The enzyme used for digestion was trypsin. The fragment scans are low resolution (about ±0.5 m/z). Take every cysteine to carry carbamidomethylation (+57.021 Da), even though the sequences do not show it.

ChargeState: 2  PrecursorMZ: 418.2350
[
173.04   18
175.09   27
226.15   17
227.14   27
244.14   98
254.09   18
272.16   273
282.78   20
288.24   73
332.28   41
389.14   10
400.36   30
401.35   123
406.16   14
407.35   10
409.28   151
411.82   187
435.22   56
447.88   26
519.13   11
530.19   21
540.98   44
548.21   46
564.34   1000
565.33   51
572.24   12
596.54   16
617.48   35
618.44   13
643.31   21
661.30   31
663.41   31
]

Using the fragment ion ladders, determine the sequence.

Precursor (2+) at m/z 418.2350: neutral mass 834.455 Da.

y series, C-terminal end first, starting from the mass of water plus a proton (19.018):
y1 175.09: +156.07 = R
y2 288.24: +113.15 = L/I
y3 401.35: +113.11 = L/I
y4 564.34: +162.99 = Y
y5 663.41: +99.07 = V
From the final y ion to the whole peptide (MH+): 172.05 = a mass that would fit A + T, or D + G

b series (read from the N-terminus; start 1.007, a proton):
b(n) 272.16: +271.15 = a mass that would fit D + R
b(n) 435.22: +163.06 = Y
b(n) 548.21: +112.99 = L/I
b(n) 661.30: +113.09 = L/I
MH+ - H2O - last b ion: 156.15 = R

What the steps support is <172.05>VYLLR; they leave the rest open. Leu and Ile weigh the same, so both are written L.

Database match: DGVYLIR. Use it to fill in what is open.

The gap of 172.05 is DG, calculated 172.048.
The whole peptide comes to 834.460 Da, against 834.455 measured.

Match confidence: strong, 90%
What each peak is: 175.09: y1+, 244.14: a3+, 272.16: b3+, 288.24: y2+, 332.28: y5++, 401.35: y3+, 409.28: prec-H2O++, 435.22: b4+, 530.19: b5-H2O+, 548.21: b5+, 564.34: y4+, 565.33: y4+ isotope, 643.31: b6-H2O+, 661.30: b6+, 663.41: y5+